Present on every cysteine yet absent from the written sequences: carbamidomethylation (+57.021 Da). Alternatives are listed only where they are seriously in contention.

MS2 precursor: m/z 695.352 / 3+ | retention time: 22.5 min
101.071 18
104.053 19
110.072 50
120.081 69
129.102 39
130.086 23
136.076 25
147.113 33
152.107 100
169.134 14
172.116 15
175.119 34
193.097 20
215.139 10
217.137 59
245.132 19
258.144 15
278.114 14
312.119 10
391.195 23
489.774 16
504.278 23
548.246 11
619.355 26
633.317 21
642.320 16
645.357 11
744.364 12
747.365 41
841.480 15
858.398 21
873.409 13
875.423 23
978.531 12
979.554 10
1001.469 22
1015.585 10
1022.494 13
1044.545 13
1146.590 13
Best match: IK[Crotonyl]HTAIDGGTFQNEITDR
Assignment confidence: 90%
Formula: C90H142N26O31
Intensity explained: 39%
Backbone bonds with an ion: 8 of 17
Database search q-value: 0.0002
Species: Escherichia coli
Neutral mass: 2083.034 Da
Residues whose order the peaks leave open: I1-A5, I6-T10, T16-D17
Labelled peaks: F immonium 120.081 | H immonium 110.072 | y6 747.365 | y1 175.119 | b5 619.355 | y7 875.423 | y4 504.278 | y3 391.195 | y5 633.317 | y7-NH3 858.398 | Q immonium 101.071 | b10-H2O 1044.545 | y8 1022.494

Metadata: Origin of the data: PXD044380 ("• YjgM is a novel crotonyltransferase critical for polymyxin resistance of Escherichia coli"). The sample under study is from Escherichia coli. Experimental condition: material: whole-cell protein; genotype: wild type; extract: crotonyl-lysine peptide enrichment. Protein digestion was performed with trypsin. Instrument: Q Exactive; fragmentation: HCD.